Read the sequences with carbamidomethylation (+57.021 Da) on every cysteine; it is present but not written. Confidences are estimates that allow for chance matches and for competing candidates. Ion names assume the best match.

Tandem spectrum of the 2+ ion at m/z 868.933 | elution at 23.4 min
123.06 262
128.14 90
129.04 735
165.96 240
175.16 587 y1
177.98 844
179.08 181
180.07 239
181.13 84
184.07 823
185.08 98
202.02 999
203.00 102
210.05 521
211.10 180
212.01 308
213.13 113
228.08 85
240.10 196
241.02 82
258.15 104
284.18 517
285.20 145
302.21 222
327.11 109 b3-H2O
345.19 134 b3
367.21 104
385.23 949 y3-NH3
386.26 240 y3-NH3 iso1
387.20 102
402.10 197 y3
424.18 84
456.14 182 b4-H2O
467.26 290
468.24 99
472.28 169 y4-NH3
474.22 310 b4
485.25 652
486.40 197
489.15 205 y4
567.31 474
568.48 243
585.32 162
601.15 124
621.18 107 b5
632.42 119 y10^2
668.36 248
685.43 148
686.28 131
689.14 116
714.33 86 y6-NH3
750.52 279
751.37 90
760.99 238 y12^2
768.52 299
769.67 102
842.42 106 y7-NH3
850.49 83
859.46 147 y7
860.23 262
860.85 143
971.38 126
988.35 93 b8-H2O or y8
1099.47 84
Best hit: SEKEFQEQLESARR
Confidence in the match: 99%
Mods: none
Theoretical neutral mass: 1735.8489 Da
Share of listed intensity explained: 25%
Bond coverage: 8 of 13
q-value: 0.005
Protein: Methylcrotonoyl-CoA carboxylase subunit alpha, mitochondrial (Mccc1, Q5I0C3)
Protein positions: 216-229
Species: Rattus norvegicus
Observed mass: 1735.851 Da
Order not fixed by the main ion series: S1-E2, Q6-E7, Q8-E10, A12-R13

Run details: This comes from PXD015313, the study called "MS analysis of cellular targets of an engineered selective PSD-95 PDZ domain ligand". Sample organism: Rattus norvegicus. Experimental condition: strain: Sprague-Dawley; material: brain lysate pull-down; extract: streptavidin pull-down, in-gel tryptic digest. For digestion, trypsin was used. MS2 spectra: HCD, acquired on Orbitrap Fusion Lumos. Fragment masses are of low resolution, good to about 0.5 m/z.